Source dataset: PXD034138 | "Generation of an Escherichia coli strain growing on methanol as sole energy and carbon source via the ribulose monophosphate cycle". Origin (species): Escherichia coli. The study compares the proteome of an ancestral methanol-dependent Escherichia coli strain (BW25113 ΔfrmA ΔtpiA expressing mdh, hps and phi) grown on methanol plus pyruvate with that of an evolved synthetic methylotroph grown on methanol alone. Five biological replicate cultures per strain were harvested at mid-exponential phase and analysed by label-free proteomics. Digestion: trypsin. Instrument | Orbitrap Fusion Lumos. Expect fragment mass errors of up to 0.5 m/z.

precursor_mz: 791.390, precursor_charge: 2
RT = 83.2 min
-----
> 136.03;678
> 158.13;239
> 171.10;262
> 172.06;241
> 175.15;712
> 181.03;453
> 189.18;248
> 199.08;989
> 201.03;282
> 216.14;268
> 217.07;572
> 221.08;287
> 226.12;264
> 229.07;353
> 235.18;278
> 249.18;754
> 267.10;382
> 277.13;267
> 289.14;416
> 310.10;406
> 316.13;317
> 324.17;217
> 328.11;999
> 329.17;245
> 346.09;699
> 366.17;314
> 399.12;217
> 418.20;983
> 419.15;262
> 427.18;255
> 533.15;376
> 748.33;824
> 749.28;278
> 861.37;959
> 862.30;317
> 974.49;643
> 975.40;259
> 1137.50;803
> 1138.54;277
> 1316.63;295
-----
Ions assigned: 136.03 imm(Y), 158.13 y1-NH3+, 175.15 y1+, 189.18 a2+, 199.08 b2-H2O+, 217.07 b2+, 289.14 y3+, 328.11 b3-H2O+, 346.09 b3+, 418.20 y4+, 419.15 y4+ iso1, 427.18 b4-H2O+, 533.15 y5+, 748.33 y7+, 749.28 y7+ iso1, 861.37 y8+, 862.30 y8+ iso1, 974.49 y9+, 975.40 y9+ iso1, 1137.50 y10+, 1138.54 y10+ iso1
Possible peptides:
#1 ESEVYILSKDEGGR [0.99]
Modifications: none
Backbone bonds with an ion: 10 of 13
Source protein: Elongation factor Tu (tufA, P0A6N3)
Residues: 306-319